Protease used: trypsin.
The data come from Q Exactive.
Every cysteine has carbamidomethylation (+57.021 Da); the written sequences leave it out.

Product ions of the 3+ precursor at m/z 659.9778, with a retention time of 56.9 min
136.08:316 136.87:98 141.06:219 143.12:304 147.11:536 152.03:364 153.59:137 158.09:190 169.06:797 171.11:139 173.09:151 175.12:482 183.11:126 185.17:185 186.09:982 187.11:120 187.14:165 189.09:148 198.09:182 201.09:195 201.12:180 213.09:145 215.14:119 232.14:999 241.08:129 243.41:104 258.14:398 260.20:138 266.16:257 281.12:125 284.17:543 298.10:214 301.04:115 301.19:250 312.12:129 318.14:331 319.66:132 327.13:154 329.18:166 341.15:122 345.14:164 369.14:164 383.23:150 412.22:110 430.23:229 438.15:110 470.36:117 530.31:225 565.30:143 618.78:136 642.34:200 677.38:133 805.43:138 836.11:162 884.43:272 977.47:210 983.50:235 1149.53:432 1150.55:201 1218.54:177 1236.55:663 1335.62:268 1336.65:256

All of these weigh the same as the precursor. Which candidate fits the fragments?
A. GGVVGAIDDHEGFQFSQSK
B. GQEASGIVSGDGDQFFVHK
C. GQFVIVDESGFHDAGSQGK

B.

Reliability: 99%
Peak assignments:
186.09  b2
169.06  b2-NH3
1236.55  y11
284.17  y2
147.11  y1
1149.53  y10
258.14  int. SGI
1335.62  y12
266.16  y2-H2O
530.31  y4
298.10  b3-NH3
977.47  y8
158.09  a2
1218.54  y11-H2O
369.14  b4-NH3
345.14  int. EASG
383.23  y3
805.43  y6
618.78  y11 2+
677.38  y5